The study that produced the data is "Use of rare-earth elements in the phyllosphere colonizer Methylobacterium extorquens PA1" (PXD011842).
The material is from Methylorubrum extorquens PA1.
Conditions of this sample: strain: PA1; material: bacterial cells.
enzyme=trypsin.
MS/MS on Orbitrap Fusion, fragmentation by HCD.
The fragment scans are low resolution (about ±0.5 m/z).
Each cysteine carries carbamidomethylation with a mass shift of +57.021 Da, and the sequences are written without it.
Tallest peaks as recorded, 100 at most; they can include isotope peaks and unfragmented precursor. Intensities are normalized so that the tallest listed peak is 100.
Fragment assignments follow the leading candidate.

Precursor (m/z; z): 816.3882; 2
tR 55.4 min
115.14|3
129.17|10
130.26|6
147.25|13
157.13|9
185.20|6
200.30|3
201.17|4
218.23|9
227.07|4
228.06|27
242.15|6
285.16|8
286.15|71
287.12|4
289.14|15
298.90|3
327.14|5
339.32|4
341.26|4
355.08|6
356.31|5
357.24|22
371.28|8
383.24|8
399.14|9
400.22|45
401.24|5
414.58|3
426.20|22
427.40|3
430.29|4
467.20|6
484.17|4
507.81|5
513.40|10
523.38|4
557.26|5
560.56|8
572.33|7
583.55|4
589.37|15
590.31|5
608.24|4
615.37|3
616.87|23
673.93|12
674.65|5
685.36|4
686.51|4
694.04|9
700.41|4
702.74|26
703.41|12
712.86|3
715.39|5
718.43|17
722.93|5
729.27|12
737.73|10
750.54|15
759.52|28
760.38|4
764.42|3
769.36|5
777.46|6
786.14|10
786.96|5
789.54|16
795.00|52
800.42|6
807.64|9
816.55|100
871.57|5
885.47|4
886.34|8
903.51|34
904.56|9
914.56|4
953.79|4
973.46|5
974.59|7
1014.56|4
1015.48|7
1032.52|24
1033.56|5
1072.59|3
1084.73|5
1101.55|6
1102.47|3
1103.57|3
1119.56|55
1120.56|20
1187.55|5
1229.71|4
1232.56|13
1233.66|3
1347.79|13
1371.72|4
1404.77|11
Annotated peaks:
115.14,b1
129.17,y1-H2O
147.25,y1
201.17,y2-NH3
218.23,y2
228.06,b2
285.16,b3
289.14,y3
400.22,b4
401.24,b4 isotope
426.20,y4
427.40,y4 isotope
513.40,b5
560.56,y10^2+
589.37,y5
590.31,y5 isotope
616.87,y11^2+
694.04,y13-H2O^2+
700.41,y6-H2O
702.74,y13^2+
718.43,y6
729.27,b7
750.54,y14-H2O^2+
759.52,y14^2+
789.54,y7
807.64,p-H2O^2+
885.47,y8-H2O
903.51,y8
904.56,y8 isotope
914.56,b9
1014.56,y9-H2O
1032.52,y9
1033.56,y9 isotope
1101.55,y10-H2O
1119.56,y10
1120.56,y10 isotope
1232.56,y11
1233.66,y11 isotope
1347.79,y12
1404.77,y13
Possible peptides:
1) (+43.01)-ALGDLSENAEYHAAK, probability 90%
PTMs: carbamylation on the N-terminus | Calculated monoisotopic mass: 1630.7587 Da | Mass error: +1.9 ppm | Explained intensity: 51% | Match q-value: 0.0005 | Source protein: Transcription elongation factor GreA (greA, A0A1S1P4F8) | Species: Methylorubrum extorquens | Order taken from the database: none